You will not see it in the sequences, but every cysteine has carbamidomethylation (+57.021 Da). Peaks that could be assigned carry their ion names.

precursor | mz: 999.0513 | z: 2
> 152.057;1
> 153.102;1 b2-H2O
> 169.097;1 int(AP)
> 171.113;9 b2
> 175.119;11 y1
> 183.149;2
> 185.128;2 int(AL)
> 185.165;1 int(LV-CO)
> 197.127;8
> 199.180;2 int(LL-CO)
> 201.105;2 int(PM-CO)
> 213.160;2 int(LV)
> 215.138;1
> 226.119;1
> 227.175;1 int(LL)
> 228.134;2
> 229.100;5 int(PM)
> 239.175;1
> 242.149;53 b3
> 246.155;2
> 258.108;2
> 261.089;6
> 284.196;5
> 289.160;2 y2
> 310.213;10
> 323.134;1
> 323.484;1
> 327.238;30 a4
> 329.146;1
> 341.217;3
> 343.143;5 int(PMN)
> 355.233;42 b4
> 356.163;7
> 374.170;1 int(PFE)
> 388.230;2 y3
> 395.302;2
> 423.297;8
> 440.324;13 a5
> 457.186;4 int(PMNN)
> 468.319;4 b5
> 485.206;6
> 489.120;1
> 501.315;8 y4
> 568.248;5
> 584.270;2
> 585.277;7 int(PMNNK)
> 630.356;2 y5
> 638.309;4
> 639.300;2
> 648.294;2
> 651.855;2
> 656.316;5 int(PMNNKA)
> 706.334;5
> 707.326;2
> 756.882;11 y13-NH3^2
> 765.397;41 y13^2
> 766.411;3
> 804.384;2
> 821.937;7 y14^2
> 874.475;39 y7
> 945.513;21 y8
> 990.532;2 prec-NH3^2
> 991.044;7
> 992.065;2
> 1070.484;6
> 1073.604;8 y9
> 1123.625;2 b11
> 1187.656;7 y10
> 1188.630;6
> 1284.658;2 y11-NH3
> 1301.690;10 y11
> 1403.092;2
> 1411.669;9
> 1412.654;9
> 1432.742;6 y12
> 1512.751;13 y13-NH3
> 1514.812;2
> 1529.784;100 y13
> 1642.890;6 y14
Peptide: LGALLPMNNKAPFELVNR
P(correct): 99%
Mods: none
Elemental formula: C90H149N25O24S
Theoretical neutral mass: 1996.0928 Da
Error: -2.4 ppm
Share of listed intensity explained: 78%
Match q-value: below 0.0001
Protein match: DNA-directed RNA polymerase subunit beta' (rpoC, Q5LMQ6)
Location: 578-595
Precursor neutral mass: 1996.088 Da
Order taken from the database: L1-G2, P12-F13

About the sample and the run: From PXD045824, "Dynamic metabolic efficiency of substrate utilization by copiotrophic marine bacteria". Species listed for the study: Alteromonas macleodii and Ruegeria pomeroyi DSS-3. The sample: strain: DSS-3; material: cells; medium: acetate. Proteolytic enzyme: trypsin. Instrument of acquisition: Orbitrap Fusion.